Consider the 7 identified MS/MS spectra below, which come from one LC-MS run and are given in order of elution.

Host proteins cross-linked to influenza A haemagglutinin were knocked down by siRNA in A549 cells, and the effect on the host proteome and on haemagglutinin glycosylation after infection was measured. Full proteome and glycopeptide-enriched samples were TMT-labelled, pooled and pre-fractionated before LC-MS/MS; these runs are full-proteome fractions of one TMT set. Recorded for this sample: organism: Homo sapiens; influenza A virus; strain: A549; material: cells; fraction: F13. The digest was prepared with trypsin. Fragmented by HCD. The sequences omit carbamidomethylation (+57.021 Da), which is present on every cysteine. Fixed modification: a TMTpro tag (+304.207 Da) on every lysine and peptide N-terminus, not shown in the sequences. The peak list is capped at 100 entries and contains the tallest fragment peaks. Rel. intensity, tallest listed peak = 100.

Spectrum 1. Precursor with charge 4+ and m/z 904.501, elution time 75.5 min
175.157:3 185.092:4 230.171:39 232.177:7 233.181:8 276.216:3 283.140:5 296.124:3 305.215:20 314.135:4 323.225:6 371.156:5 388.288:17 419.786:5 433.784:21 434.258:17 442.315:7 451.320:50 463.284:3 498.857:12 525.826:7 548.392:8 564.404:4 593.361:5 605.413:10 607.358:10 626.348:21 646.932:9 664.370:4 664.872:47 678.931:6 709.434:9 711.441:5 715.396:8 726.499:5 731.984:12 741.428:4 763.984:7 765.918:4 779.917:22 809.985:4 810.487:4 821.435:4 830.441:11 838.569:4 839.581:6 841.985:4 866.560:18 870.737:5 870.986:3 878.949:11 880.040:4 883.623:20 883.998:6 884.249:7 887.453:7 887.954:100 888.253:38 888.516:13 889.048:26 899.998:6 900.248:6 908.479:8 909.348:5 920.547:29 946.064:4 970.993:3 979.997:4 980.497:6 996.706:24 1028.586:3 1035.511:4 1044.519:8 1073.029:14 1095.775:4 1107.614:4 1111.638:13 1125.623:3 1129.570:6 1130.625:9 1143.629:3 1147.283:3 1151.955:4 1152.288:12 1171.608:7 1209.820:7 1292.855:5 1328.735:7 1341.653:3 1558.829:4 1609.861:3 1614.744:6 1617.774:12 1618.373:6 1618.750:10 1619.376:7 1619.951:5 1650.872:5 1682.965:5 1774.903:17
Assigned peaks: internal PS = 185.092, internal TDP-H2O = 296.124, cleaved tag = 305.215, internal TDP = 314.135, internal PSEG = 371.156, b2²⁺ = 433.784, b1 = 434.258, y2²⁺ = 442.315, y1 = 451.320, y3²⁺ = 498.857, b4²⁺ = 525.826, y4²⁺ = 548.392, y5²⁺ = 605.413, b5²⁺ = 607.358, y6-CH4SO²⁺ = 646.932, b6²⁺ = 664.872, y6²⁺ = 678.931, b7²⁺ = 715.396, y8-CH4SO²⁺ = 731.984, y8²⁺ = 763.984, b8²⁺ = 779.917, b9-H2O²⁺ = 821.435, b9²⁺ = 830.441, a2 = 838.569, b2 = 866.560, b10-H2O²⁺ = 878.949, y2 = 883.623, b10²⁺ = 887.954, precursor-CH4SO⁴⁺ = 888.253, precursor-NH3⁴⁺ = 899.998, precursor-NH3⁴⁺ M+1 = 900.248, y11²⁺ = 920.547, b12-H2O²⁺ = 970.993, b12²⁺ = 979.997, b12²⁺ M+1 = 980.497, y3 = 996.706, y13²⁺ = 1028.586, b13-H2O²⁺ = 1035.511, b13²⁺ = 1044.519, b14²⁺ = 1073.029, y4 = 1095.775, y15-CH4SO²⁺ = 1111.638, b15²⁺ = 1129.570, y15²⁺ = 1143.629, y5 = 1209.820, y6-CH4SO = 1292.855, b6 = 1328.735, b8 = 1558.829, b10 = 1774.903
Ranking:
1) EKPSYDTETDPSEGLM[+15.9949]NVLKK at M+1 (confidence 0.99)
Taxon: Homo sapiens | Stretches of unproven order: P3-S4, P11-S12

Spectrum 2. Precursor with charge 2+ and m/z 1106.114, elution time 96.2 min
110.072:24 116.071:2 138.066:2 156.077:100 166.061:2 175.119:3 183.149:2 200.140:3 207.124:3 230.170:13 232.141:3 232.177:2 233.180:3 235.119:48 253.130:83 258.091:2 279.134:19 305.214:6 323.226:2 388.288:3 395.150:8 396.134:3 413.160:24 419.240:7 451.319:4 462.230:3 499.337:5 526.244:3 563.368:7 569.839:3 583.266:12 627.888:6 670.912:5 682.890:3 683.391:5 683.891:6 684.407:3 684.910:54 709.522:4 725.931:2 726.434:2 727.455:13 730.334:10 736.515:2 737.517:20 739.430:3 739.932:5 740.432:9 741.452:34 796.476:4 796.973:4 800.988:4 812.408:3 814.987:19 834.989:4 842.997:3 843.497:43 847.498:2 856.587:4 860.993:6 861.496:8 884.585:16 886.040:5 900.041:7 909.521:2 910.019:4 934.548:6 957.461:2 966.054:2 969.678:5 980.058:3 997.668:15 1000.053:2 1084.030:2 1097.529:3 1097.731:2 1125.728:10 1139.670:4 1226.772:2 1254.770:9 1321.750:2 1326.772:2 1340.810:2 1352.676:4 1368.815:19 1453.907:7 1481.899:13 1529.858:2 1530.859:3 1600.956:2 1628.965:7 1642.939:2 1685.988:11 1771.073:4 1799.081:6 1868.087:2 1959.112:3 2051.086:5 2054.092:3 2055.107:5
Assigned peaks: immonium H = 110.072, y1-H2O = 138.066, y1 = 156.077, y2-H2O = 235.119, y2 = 253.130, internal CP = 258.091, cleaved tag = 305.214, y3-H2O = 395.150, y3 = 413.160, y4 = 526.244, y5 = 583.266, b6²⁺ = 684.910, a1 = 709.522, y6 = 730.334, b1 = 737.517, b7²⁺ = 741.452, b8²⁺ = 814.987, b9-NH3²⁺ = 834.989, b9²⁺ = 843.497, a2 = 856.587, b2 = 884.585, b10²⁺ = 900.041, y8 = 957.461, a3 = 969.678, b11²⁺ = 980.058, b3 = 997.668, a4 = 1097.731, b4 = 1125.728, a5 = 1226.772, b5 = 1254.770, a6 = 1340.810, b6 = 1368.815, a7 = 1453.907, b7 = 1481.899, b8 = 1628.965, b9 = 1685.988, a10 = 1771.073, b10 = 1799.081, b11 = 1959.112
Ranking:
1) KFIQENIFGICPH (confidence 0.99)
Taxon: Homo sapiens | Stretches of unproven order: none

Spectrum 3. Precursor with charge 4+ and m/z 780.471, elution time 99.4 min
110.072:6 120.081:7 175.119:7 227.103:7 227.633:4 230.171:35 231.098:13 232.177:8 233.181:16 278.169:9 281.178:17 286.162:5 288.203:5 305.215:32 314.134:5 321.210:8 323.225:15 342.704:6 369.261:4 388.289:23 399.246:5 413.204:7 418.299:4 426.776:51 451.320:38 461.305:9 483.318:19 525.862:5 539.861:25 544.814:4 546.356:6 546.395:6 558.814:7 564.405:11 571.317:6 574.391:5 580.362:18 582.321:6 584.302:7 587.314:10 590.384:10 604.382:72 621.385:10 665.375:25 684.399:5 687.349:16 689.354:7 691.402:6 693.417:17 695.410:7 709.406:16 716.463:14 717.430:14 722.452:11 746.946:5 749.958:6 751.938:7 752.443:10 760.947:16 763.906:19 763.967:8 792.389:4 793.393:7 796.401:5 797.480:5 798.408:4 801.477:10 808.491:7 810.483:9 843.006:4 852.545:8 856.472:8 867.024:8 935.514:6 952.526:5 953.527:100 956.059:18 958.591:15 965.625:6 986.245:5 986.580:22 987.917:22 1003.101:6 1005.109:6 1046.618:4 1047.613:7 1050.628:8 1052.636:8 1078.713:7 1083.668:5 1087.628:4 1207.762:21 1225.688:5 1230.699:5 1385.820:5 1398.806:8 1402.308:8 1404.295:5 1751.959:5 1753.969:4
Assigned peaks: immonium F = 120.081, internal EP = 227.103, cleaved tag = 305.215, internal PES = 314.134, b1²⁺ = 369.261, internal PESV = 413.204, b2²⁺ = 426.776, y1 = 451.320, b3²⁺ = 483.318, b4²⁺ = 539.861, internal IK = 546.395, y2 = 580.362, b5²⁺ = 604.382, y3-H2O = 691.402, y6²⁺ = 693.417, y3 = 709.406, b7²⁺ = 717.430, b11³⁺ = 722.452, y7²⁺ = 749.958, b8-H2O²⁺ = 751.938, b8-H2O²⁺ M+1 = 752.443, b8²⁺ = 760.947, b9-H2O²⁺ = 801.477, b9²⁺ = 810.483, y9²⁺ = 843.006, b2 = 852.545, y4 = 856.472, b10²⁺ = 867.024, y5-H2O = 935.514, y5 = 953.527, y11²⁺ = 956.059, internal PESVIK = 958.591, b3 = 965.625, b4 = 1078.713, b5 = 1207.762, y6 = 1385.820
Ranking:
1) KDLLEPESVIKPFEEK at M+1 (confidence 0.99)
Taxon: Homo sapiens | Stretches of unproven order: P6-E7

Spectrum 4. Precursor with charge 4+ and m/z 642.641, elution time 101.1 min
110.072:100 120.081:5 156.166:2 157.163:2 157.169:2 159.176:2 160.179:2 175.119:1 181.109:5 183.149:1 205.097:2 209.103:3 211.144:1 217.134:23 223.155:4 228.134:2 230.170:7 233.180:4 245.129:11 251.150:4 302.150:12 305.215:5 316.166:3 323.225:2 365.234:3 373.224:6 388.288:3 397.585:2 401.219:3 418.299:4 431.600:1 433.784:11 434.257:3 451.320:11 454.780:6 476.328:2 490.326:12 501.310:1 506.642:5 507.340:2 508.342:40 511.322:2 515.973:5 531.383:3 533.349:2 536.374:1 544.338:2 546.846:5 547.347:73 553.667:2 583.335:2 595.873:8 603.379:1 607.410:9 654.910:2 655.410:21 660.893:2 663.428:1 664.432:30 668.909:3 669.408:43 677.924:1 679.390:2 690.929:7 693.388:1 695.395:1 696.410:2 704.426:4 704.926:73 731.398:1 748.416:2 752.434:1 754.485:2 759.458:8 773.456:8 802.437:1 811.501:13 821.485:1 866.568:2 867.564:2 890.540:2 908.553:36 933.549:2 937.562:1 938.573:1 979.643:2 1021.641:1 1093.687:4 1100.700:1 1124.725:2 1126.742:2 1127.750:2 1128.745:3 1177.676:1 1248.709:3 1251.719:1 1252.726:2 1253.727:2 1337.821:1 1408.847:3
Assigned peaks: immonium H = 110.072, immonium F = 120.081, internal AH-CO = 181.109, internal LP-CO = 183.149, internal FG = 205.097, internal AH = 209.103, internal LP = 211.144, internal PF-CO = 217.134, internal HL-CO = 223.155, internal IN = 228.134, internal PF = 245.129, internal HL = 251.150, internal PFG = 302.150, cleaved tag = 305.215, internal PFA = 316.166, internal PFGV = 401.219, b2²⁺ = 433.784, b1 = 434.257, y1 = 451.320, y6²⁺ = 454.780, b3²⁺ = 490.326, y2 = 508.342, y7²⁺ = 511.322, b8³⁺ = 515.973, b4²⁺ = 547.347, b9³⁺ = 553.667, b5²⁺ = 595.873, y3 = 607.410, b6-NH3²⁺ = 660.893, y4 = 664.432, b6²⁺ = 669.408, b7-NH3²⁺ = 696.410, b7²⁺ = 704.926, b8²⁺ = 773.456, y5 = 811.501, b9-NH3²⁺ = 821.485, b2 = 866.568, b2 M+1 = 867.564, y6 = 908.553, b3 = 979.643, y7 = 1021.641, b4 = 1093.687, b7 = 1408.847
Ranking:
1) EKINPFAHLPFGVGK at M+1 (confidence 0.99)
Taxon: Homo sapiens | Stretches of unproven order: none

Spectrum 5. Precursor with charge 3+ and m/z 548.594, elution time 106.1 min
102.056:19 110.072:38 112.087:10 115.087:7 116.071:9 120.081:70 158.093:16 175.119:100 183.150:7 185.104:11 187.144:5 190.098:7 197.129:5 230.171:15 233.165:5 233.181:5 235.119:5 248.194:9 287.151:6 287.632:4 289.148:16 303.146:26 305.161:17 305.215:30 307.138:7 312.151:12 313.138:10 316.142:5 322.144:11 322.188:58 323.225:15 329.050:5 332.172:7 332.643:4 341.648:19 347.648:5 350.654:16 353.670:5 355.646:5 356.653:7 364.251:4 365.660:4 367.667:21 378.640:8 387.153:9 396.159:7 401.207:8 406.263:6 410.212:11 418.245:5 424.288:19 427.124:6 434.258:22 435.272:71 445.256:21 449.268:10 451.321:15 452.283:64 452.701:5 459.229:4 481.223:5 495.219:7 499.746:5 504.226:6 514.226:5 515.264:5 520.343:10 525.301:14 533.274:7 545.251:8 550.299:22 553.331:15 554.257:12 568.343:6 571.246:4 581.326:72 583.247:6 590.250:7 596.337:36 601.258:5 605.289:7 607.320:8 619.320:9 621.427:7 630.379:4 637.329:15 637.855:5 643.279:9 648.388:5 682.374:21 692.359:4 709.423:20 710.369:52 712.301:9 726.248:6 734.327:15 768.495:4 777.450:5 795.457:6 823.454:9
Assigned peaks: immonium E = 102.056, immonium R-NH3 = 112.087, immonium F = 120.081, y1-NH3 = 158.093, y1 = 175.119, y2-NH3 = 305.161, cleaved tag = 305.215, y2 = 322.188, y3-NH3 = 418.245, a1 = 424.288, y3 = 435.272, b1 = 452.283, y4-NH3 = 533.274, y4 = 550.299, b2 = 605.289, y5-H2O = 619.320, y5 = 637.329, b3 = 734.327
Ranking:
1) FEELCSDLFR with an aluminium ion in place of three protons (+23.958 Da); the site is not settled (confidence 0.90)

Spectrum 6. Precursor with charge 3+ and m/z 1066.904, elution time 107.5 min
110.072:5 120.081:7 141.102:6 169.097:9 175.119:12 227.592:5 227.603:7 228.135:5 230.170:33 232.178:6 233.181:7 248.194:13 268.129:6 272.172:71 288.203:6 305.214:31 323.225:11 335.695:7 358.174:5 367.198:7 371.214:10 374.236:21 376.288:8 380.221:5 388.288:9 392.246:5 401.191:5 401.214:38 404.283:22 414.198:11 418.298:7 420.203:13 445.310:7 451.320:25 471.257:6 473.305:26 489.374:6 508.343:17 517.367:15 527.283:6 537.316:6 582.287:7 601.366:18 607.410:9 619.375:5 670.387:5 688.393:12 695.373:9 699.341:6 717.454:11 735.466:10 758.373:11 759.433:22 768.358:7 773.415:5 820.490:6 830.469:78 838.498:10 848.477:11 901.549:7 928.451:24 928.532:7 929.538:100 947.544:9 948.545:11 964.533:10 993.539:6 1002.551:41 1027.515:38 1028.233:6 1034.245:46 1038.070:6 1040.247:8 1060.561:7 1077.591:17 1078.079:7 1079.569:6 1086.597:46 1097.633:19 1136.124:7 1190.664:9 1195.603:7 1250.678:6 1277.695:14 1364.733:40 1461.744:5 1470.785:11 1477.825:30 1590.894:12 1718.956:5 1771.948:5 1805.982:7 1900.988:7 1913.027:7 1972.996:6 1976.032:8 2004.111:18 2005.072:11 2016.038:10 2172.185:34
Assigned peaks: internal PA-CO = 141.102, internal PA = 169.097, y1 = 175.119, internal VQ = 228.135, y2 = 272.172, cleaved tag = 305.214, internal QSAA = 358.174, internal PAPT = 367.198, y3 = 401.214, internal PTSQ = 414.198, b2-H3PO4 = 473.305, internal PTSQL = 527.283, internal PAPTSQ = 582.287, b3-H3PO4 = 601.366, b4-H3PO4 = 688.393, b3 = 699.341, b5-H3PO4 = 759.433, b4-H2O = 768.358, b6-H3PO4 = 830.469, b6 = 928.451, b7-H3PO4 = 929.538, y5 = 948.545, y15-H2O²⁺ = 993.539, y15²⁺ = 1002.551, b7 = 1027.515, precursor-H3PO4³⁺ = 1034.245, y16²⁺ = 1038.070, y6-NH3 = 1060.561, y6 = 1077.591, y17-NH3²⁺ = 1078.079, y17²⁺ = 1086.597, b9-H3PO4 = 1097.633, y18²⁺ = 1136.124, y7 = 1190.664, b9 = 1195.603, y21²⁺ = 1250.678, y8 = 1277.695, y9 = 1364.733, y10 = 1477.825, y11 = 1590.894, y12 = 1718.956, y13 = 1805.982, y15 = 2004.111, y17 = 2172.185
Ranking:
1) S[+79.9663]VQSAAVPAPTSQLLSSLEKDEPR (confidence 0.85)
2) something unlisted (confidence 0.15)
Taxon: Homo sapiens | Stretches of unproven order: S1-Q3, S4-A6, P10-T11, K20-D21

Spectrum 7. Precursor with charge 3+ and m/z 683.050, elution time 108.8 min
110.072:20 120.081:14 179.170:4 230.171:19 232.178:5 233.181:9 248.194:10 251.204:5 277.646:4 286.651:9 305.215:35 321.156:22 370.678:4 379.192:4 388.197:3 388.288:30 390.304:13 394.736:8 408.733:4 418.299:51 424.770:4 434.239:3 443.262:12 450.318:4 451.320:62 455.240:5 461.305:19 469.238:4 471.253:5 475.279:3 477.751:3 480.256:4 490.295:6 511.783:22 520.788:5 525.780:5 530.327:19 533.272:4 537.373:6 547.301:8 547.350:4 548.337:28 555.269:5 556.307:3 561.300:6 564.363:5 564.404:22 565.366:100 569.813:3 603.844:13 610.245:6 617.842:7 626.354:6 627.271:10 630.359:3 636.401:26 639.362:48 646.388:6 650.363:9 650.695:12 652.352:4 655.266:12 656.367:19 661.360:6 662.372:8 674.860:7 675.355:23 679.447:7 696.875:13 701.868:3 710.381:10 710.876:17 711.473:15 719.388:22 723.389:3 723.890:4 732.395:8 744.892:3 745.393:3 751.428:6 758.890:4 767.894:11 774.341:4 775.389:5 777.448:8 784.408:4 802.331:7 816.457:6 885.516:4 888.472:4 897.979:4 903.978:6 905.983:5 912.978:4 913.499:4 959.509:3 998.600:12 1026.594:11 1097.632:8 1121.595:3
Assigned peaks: immonium F = 120.081, cleaved tag = 305.215, y4-H2O²⁺ = 379.192, y4²⁺ = 388.197, a1 = 390.304, b1 = 418.299, y1 = 451.320, y6-H2O²⁺ = 471.253, y6²⁺ = 480.256, a2 = 537.373, y2-H2O = 547.350, y2-NH3 = 548.337, b2 = 565.366, y3 = 636.401, y4 = 775.389, b4 = 777.448, y5 = 888.472, y6 = 959.509
Ranking:
1) LFPDTPLALDANK with an aluminium ion in place of three protons (+23.958 Da); the site is not settled (confidence 0.90)
Taxon: Homo sapiens